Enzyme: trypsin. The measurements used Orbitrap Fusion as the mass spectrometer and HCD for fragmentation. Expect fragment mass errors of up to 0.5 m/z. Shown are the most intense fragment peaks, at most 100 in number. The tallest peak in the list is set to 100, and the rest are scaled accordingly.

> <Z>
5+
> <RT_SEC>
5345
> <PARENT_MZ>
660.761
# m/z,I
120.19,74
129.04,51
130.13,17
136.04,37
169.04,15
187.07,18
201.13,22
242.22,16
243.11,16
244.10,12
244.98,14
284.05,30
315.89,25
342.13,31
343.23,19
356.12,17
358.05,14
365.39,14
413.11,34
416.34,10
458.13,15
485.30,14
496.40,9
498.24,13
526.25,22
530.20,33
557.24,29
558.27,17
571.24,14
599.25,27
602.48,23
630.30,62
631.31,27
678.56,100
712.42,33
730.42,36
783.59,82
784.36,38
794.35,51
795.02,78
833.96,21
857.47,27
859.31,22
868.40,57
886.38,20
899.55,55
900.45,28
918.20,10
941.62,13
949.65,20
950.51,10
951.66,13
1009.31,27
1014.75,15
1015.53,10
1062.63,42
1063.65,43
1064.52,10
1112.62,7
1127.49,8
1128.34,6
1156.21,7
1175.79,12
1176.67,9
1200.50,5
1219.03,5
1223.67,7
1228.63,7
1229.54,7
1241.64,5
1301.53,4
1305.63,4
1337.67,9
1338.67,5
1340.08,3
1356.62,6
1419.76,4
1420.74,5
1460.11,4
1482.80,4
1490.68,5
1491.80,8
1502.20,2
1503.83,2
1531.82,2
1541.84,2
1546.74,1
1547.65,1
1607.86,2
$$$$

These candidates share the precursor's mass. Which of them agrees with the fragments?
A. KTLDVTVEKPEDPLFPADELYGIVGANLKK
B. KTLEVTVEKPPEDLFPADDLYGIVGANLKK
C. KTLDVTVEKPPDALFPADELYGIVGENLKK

Choice A (KTLDVTVEKPEDPLFPADELYGIVGANLKK).

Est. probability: 0.99
Matched peaks: 678.56 [b12 2+], 783.59 [b14 2+], 120.19 [imm. F], 630.30 [y6], 868.40 [y16 2+ or b8-H2O], 899.55 [y9], 129.04 [y1-H2O], 794.35 [y15 2+], 1062.63 [y10], 136.04 [imm. Y], 730.42 [y20 3+], 712.42 [y7-NH3], 530.20 [y15 3+], 557.24 [b5], 900.45 [y9 iso1], 631.31 [y6 iso1], 1009.31 [b28 3+], 315.89 [y6 2+], 886.38 [b8], 458.13 [b4], 1014.75 [b9], 365.39 [y7 2+], 485.30 [y4-NH3], 1175.79 [y11], 1337.67 [b12-H2O], 1176.67 [y11 iso1], 1223.67 [b11-NH3], 1229.54 [b22 2+], 1490.68 [y14], 1419.76 [y13]